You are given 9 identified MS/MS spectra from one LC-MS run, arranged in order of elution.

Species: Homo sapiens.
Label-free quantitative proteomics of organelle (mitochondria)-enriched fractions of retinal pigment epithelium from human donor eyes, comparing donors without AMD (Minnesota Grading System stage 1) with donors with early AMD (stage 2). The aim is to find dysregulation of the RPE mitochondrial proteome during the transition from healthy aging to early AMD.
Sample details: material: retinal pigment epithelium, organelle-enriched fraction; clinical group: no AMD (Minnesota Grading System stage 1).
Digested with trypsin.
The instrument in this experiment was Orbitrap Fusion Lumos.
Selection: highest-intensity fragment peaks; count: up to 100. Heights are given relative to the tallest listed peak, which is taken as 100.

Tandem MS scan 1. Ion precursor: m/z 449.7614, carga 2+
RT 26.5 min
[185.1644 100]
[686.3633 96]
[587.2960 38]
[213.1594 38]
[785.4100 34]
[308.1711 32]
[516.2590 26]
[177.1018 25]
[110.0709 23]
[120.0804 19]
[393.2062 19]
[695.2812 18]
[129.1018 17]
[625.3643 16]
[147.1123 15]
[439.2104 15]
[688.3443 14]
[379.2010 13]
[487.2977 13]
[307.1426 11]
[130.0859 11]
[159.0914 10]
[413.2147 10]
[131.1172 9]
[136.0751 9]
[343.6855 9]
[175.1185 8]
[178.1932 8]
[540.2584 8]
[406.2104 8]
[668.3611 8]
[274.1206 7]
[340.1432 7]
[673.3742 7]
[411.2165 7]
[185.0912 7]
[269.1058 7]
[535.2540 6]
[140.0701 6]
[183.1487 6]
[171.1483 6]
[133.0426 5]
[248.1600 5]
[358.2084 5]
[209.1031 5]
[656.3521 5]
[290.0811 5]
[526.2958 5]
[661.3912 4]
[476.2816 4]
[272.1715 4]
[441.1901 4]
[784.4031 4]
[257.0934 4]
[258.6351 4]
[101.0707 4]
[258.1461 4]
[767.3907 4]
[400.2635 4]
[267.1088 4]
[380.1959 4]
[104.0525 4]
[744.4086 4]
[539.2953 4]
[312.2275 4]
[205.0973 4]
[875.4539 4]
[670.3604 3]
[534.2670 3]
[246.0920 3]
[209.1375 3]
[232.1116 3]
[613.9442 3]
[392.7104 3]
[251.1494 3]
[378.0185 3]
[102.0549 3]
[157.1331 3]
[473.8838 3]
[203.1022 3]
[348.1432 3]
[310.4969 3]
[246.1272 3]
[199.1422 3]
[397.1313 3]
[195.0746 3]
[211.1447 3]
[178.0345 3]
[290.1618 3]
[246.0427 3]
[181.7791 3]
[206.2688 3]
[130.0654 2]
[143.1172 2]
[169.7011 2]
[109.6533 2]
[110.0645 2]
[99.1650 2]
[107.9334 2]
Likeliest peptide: LVVAHMTK
Conf.: near certain, 99%
Labelled peaks: 104.05 is imm. M, 110.07 is imm. H, 129.10 is y1-H2O, 130.09 is y1-NH3, 147.11 is y1, 171.15 is internal VV-CO, 185.16 is a2, 199.14 is internal VV, 209.10 is internal AH, 213.16 is b2, 248.16 is y2, 258.64 is y4^2, 269.11 is internal HM, 308.17 is internal VAH, 312.23 is b3, 340.14 is internal AHM, 343.69 is y6^2, 379.20 is y3, 439.21 is internal VAHM, 441.19 is internal AHMT, 516.26 is y4, 587.30 is y5, 686.36 is y6

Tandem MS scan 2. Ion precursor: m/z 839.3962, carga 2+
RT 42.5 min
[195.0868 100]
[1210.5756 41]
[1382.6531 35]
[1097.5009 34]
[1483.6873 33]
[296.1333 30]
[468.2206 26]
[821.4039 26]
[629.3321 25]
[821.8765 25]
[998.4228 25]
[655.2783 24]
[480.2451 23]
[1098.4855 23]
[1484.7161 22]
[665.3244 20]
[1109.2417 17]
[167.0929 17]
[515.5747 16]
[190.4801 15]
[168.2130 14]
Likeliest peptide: GHTTALVEDVC(cam)QGYK
Conf.: very likely, 90%
Labelled peaks: 167.09 is a2, 195.09 is b2, 296.13 is b3, 468.22 is b5, 655.28 is y5, 998.42 is y8, 1097.50 is y9, 1210.58 is y10, 1382.65 is y12, 1483.69 is y13

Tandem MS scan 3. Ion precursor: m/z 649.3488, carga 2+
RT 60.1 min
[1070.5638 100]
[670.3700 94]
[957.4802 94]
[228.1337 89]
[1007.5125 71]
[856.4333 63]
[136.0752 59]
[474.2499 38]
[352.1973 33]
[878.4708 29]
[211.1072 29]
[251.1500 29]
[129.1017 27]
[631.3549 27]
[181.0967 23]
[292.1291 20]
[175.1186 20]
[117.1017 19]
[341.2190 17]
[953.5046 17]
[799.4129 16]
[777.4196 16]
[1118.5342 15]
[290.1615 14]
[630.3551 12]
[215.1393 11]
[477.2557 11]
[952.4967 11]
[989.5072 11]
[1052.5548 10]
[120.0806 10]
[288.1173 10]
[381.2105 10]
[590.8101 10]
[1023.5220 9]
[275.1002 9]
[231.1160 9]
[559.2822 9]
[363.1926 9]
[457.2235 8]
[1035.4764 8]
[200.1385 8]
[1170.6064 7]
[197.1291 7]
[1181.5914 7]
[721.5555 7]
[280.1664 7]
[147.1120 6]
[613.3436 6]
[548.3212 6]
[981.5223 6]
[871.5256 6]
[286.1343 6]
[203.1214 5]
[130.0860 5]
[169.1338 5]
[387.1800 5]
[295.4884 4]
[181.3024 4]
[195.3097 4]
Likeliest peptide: VQLTGEPVPMAR
Conf.: near certain, 99%
Labelled peaks: 169.13 is internal PV-CO, 175.12 is y1, 197.13 is internal PV, 200.14 is a2, 211.11 is b2-NH3, 215.14 is internal LT, 228.13 is b2, 288.12 is internal TGE, 341.22 is b3, 457.22 is y4-NH3, 474.25 is y4, 590.81 is y11-H2O^2, 670.37 is y6, 799.41 is y7, 856.43 is y8, 957.48 is y9, 1070.56 is y10, 1181.59 is y11-NH3
Likely interfering peptide: YQETFNVIER (2+, m/z 649.82): 292.13 is b2, 630.36 is y5, 777.42 is y6, 878.47 is y7, 1007.51 is y8

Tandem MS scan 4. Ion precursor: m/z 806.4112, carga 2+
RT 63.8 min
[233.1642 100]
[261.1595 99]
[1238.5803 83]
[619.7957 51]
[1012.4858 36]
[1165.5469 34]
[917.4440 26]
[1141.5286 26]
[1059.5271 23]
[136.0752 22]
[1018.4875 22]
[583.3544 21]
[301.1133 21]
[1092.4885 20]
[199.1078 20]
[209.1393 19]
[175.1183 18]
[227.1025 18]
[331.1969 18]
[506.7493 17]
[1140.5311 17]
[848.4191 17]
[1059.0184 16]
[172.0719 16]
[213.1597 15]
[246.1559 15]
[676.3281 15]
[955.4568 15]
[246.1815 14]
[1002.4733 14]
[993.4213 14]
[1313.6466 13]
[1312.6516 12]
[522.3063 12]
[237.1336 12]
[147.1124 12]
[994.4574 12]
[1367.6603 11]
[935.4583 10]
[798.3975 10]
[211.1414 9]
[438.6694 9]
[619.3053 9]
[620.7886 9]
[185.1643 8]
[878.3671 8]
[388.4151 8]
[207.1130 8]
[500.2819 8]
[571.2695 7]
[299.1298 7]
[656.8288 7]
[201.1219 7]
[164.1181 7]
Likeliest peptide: LFLPEGPC(cam)DHTVVK
Conf.: near certain, 99%
Labelled peaks: 147.11 is y1, 199.11 is internal PE-CO, 201.12 is internal TV, 211.14 is internal LP, 227.10 is internal PE, 233.16 is a2, 246.18 is y2, 261.16 is b2, 506.75 is y9^2, 571.27 is y10^2, 583.35 is y5, 619.80 is y11^2, 676.33 is y12^2, 955.46 is y8, 1012.49 is y9, 1141.53 is y10, 1238.58 is y11

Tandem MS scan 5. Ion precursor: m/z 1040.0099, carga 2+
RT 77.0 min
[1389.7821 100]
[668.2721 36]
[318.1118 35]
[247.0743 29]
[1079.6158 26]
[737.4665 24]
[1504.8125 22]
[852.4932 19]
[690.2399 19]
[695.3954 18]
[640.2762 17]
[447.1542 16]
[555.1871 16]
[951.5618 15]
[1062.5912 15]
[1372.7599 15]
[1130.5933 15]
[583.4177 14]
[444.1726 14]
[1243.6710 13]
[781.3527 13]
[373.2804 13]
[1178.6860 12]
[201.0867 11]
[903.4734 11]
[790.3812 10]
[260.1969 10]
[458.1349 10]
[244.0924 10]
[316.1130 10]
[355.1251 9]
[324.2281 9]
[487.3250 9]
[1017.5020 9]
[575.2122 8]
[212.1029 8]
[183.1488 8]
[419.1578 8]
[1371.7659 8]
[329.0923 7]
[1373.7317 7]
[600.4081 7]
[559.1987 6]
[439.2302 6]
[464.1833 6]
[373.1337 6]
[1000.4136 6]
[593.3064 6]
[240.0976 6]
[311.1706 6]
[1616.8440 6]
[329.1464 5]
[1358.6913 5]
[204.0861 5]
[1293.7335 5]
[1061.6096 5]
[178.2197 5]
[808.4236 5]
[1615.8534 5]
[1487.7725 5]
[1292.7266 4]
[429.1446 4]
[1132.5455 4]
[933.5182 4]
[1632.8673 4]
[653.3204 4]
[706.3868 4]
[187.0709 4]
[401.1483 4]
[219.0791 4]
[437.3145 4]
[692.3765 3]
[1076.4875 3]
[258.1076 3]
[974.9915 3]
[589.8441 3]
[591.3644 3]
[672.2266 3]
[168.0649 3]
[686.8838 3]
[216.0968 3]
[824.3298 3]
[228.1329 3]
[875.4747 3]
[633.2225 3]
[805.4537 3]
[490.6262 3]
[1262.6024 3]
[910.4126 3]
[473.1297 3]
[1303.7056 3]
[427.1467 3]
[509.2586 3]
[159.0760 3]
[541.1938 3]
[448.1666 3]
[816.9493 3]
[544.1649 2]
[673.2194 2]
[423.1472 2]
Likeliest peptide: MDAEQDPNVQVDHLNLLK
Conf.: near certain, 99%
Labelled peaks: 159.08 is internal DA-CO, 187.07 is internal DA, 201.09 is internal AE, 212.10 is internal PN, 216.10 is internal QD-CO, 219.08 is a2, 228.13 is internal VQ, 240.10 is internal EQ-H2O, 244.09 is internal QD, 247.07 is b2, 258.11 is internal EQ, 260.20 is y2, 311.17 is internal PNV, 316.11 is internal DAE, 318.11 is b3, 329.15 is internal AEQ, 355.13 is internal EQD-H2O, 373.13 is internal EQD, 373.28 is y3, 419.16 is a4, 429.14 is b4-H2O, 439.23 is internal PNVQ, 444.17 is internal DAEQ, 447.15 is b4, 487.33 is y4, 575.21 is b5, 589.84 is y10^2, 600.41 is y5, 653.32 is internal PNVQVD, 672.23 is b6-H2O, 673.22 is b6-NH3, 686.88 is y12-NH3^2, 690.24 is b6, 695.40 is y12^2, 737.47 is y6, 808.42 is y14-NH3^2, 852.49 is y7, 910.41 is b16^2, 951.56 is y8, 1061.61 is y9-H2O, 1062.59 is y9-NH3, 1079.62 is y9, 1178.69 is y10, 1292.73 is y11, 1293.73 is y11 isotope, 1371.77 is y12-H2O, 1372.76 is y12-NH3, 1389.78 is y12, 1487.77 is y13-NH3, 1504.81 is y13, 1615.85 is y14-NH3, 1616.84 is y14-NH3 isotope, 1632.87 is y14

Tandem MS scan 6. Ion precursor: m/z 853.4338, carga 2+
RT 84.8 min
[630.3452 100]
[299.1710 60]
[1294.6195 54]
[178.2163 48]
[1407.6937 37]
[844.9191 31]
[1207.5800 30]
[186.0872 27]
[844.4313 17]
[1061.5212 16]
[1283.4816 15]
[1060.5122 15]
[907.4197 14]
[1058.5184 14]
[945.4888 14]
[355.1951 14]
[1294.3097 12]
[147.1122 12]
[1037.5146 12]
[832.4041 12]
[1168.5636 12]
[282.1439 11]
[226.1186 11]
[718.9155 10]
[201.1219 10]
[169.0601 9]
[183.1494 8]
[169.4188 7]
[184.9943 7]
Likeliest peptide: QGILSFDLSDPEKEK
Conf.: near certain, 99%
Labelled peaks: 147.11 is y1, 169.06 is b2-NH3, 186.09 is b2, 201.12 is internal LS, 282.14 is b3-NH3, 299.17 is b3, 355.20 is internal PEK, 630.35 is y5, 832.40 is y7, 844.43 is p-H2O^2, 844.92 is p-NH3^2, 945.49 is y8, 1058.52 is b10-H2O, 1060.51 is y9, 1061.52 is y9 isotope, 1207.58 is y10, 1294.62 is y11, 1407.69 is y12

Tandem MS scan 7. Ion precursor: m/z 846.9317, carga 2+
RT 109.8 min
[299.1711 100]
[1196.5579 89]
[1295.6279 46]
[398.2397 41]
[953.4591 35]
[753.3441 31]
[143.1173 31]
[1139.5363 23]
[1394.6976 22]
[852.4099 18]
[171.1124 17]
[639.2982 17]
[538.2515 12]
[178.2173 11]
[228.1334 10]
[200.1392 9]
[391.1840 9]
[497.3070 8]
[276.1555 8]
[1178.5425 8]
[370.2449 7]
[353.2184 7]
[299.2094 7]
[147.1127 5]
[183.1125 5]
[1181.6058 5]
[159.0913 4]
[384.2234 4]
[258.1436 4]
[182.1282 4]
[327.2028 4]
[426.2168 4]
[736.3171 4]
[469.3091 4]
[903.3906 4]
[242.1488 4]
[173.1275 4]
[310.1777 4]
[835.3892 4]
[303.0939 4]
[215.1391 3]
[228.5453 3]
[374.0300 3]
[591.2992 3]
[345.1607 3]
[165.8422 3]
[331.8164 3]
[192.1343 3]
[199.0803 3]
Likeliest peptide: GIQVVGWTVNTFDEK
Conf.: near certain, 99%
Labelled peaks: 143.12 is a2, 147.11 is y1, 159.09 is imm. W, 171.11 is b2, 200.14 is internal QV-CO, 228.13 is internal QV, 242.15 is internal IQ, 258.14 is y2-H2O, 276.16 is y2, 299.17 is b3, 327.20 is internal QVV, 370.24 is a4, 384.22 is internal QVVG, 391.18 is y3, 398.24 is b4, 497.31 is b5, 538.25 is y4, 639.30 is y5, 736.32 is y6-NH3, 753.34 is y6, 835.39 is y7-NH3, 852.41 is y7, 953.46 is y8, 1139.54 is y9, 1178.54 is y10-H2O, 1196.56 is y10, 1295.63 is y11, 1394.70 is y12

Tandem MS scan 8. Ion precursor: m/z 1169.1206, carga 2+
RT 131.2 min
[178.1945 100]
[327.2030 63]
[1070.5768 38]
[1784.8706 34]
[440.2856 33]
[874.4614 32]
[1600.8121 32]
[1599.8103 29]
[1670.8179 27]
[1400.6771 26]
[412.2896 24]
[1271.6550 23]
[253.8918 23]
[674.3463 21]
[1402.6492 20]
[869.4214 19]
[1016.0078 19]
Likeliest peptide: VINIINAAQENSPVTVAEALDR
Conf.: very likely, 90%
Labelled peaks: 327.20 is b3, 412.29 is a4, 440.29 is b4, 674.35 is y6, 874.46 is y8, 1070.58 is y10, 1271.66 is y12, 1400.68 is y13, 1599.81 is y15, 1600.81 is y15 isotope, 1670.82 is y16, 1784.87 is y17

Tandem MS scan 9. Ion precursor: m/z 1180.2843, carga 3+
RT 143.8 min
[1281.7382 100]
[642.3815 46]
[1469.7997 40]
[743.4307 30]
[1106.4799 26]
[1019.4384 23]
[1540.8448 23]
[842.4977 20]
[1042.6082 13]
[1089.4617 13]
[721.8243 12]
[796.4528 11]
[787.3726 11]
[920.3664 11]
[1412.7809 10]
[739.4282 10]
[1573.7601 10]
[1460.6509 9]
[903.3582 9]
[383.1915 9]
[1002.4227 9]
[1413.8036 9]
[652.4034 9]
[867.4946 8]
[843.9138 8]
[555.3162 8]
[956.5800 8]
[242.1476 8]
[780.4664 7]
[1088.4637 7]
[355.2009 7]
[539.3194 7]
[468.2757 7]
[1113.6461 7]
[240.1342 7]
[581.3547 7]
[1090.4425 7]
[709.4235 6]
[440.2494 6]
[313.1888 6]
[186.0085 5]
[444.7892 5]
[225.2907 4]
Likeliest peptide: ASFANEDGQVSPGSLLLAGAIAGMPAASLVTPADVIK
Conf.: very likely, 90%
Labelled peaks: 240.13 is internal PAA, 242.15 is internal LAG, 313.19 is internal LAGA, 383.19 is internal PADV, 440.25 is internal PAASL, 539.32 is internal PAASLV, 642.38 is y6, 743.43 is y7, 842.50 is y8, 903.36 is b9-NH3, 920.37 is b9, 1002.42 is b10-NH3, 1019.44 is b10, 1042.61 is y10, 1088.46 is b11-H2O, 1089.46 is b11-NH3, 1106.48 is b11, 1113.65 is y11, 1281.74 is y13, 1412.78 is y14, 1460.65 is b15, 1469.80 is y15, 1540.84 is y16, 1573.76 is b16